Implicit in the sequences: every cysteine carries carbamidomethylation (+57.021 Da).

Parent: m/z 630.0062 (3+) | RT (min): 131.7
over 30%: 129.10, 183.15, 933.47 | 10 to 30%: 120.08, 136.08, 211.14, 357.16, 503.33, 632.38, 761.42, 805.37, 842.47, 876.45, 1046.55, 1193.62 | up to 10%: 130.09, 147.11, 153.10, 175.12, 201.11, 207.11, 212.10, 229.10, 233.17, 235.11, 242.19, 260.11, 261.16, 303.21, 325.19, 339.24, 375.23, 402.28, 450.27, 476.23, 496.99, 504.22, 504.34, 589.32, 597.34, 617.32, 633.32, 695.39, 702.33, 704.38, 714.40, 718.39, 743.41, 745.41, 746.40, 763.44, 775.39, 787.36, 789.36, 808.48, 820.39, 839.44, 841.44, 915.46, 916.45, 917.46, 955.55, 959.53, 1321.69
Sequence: PIKPMQFLGDEETVRK
Assignment confidence: firm
PTMs: none | Molecular formula: C84H138N22O25S | Share of listed intensity explained: 77% | Bond coverage: 12 of 15 | Taxon: Homo sapiens | Order not shown by the fragments: P1-I2, P4-M5
Peak labels: [(120.08, "imm. F"), (129.10, "y1-H2O"), (130.09, "y1-NH3"), (147.11, "y1"), (183.15, "a2"), (201.11, "PM-CO internal"), (211.14, "b2"), (229.10, "PM internal"), (233.17, "FL-CO internal"), (242.19, "IK internal"), (260.11, "MQ internal"), (261.16, "FL internal"), (303.21, "y2"), (339.24, "b3"), (357.16, "PMQ internal"), (402.28, "y3"), (503.33, "y4"), (617.32, "PMQFL internal"), (695.39, "b6"), (743.41, "y6-H2O"), (761.42, "y6"), (775.39, "y13++"), (839.44, "y14++"), (842.47, "b7"), (876.45, "y7"), (915.46, "y8-H2O"), (916.45, "y8-NH3"), (933.47, "y8"), (955.55, "b8"), (1046.55, "y9"), (1193.62, "y10"), (1321.69, "y11")]

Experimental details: The sample material stems from Homo sapiens. Cleavage enzyme: trypsin. Fragmented using HCD.